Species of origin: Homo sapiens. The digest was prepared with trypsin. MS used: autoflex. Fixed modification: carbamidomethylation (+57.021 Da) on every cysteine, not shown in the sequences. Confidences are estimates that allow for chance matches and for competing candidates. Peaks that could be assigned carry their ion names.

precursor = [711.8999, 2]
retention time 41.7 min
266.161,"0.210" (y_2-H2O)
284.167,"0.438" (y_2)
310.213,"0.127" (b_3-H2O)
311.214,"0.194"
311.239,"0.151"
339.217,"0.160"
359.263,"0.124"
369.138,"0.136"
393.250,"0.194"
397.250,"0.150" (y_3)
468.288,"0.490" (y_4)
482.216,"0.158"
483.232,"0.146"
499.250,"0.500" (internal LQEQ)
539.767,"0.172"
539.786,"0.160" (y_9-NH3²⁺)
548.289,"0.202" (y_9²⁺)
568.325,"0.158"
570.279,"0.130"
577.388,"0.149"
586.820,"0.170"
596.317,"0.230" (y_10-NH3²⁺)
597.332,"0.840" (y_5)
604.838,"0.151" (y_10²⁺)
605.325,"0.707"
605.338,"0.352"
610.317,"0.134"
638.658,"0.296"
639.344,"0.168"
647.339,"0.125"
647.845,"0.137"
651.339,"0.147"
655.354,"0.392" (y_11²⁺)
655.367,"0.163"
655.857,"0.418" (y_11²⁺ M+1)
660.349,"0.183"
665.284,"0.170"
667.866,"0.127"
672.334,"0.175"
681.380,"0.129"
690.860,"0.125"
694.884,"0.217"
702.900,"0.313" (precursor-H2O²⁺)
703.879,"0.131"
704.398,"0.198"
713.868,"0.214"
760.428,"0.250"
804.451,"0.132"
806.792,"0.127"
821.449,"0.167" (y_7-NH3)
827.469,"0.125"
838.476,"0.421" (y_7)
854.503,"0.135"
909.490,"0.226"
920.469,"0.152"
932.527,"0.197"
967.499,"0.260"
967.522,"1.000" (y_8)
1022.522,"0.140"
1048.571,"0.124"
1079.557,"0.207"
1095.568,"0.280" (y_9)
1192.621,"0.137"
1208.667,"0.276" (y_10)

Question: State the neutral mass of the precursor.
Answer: 1421.785 Da, from (m/z − 1.00728) × 2.

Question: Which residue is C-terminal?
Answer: Lysine [K].

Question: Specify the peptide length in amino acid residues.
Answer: A total of 12 residues.

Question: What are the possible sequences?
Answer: ITLQEQIEAIHK, probability 99%

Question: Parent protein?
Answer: Splicing factor 3A subunit 1 (SF3A1, Q15459), residues 520 to 531.

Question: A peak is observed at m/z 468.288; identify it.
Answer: The peak at m/z 468.288 comes from y_4, that is, the last 4 residues (AIHK), charge 1+.

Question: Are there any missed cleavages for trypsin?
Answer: The peptide contains none.

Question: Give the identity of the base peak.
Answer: The signal at m/z 967.522 corresponds to y_8, namely the last 8 residues (EQIEAIHK), charge 1+.